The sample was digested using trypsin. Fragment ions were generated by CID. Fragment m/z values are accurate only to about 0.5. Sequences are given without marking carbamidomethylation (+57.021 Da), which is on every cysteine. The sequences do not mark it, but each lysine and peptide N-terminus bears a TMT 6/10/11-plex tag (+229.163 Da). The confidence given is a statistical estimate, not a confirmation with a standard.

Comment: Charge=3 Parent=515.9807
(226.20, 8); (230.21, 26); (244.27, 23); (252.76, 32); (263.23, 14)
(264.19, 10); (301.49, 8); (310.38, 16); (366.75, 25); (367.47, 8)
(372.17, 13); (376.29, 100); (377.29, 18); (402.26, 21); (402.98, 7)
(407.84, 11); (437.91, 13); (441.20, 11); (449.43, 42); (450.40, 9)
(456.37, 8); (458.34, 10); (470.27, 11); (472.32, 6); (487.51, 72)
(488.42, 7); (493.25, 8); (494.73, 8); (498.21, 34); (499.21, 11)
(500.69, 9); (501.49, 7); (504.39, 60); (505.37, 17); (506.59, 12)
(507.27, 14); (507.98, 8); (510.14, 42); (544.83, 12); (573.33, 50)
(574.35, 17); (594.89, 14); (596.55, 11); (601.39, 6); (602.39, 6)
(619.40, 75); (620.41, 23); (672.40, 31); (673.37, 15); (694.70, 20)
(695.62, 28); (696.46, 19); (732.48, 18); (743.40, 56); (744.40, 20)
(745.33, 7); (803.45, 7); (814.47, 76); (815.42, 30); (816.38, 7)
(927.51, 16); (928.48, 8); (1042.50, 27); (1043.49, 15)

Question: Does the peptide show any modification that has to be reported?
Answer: No reportable modification.

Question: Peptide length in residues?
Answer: The peptide has 9 residues.

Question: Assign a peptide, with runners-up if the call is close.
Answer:
#1 ETLLQLDQK [98%]

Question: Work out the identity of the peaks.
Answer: 376.29 y1+; 504.39 y2+; 252.76 y2++; 619.40 y3+; 310.38 y3++; 732.48 y4+; 366.75 y4++; 487.51 y6++; 573.33 b3+; 814.47 b5+; 407.84 b5++; 927.51 b6+; 1042.50 b7+; 601.39 y3-H2O+; 602.39 y3-NH3+; 510.14 precursor-H2O+++; 377.29 y1+ 13C; 505.37 y2+ 13C; 574.35 b3+ 13C; 620.41 y3+ 13C; 815.42 b5+ 13C; 928.48 b6+ 13C; 1043.49 b7+ 13C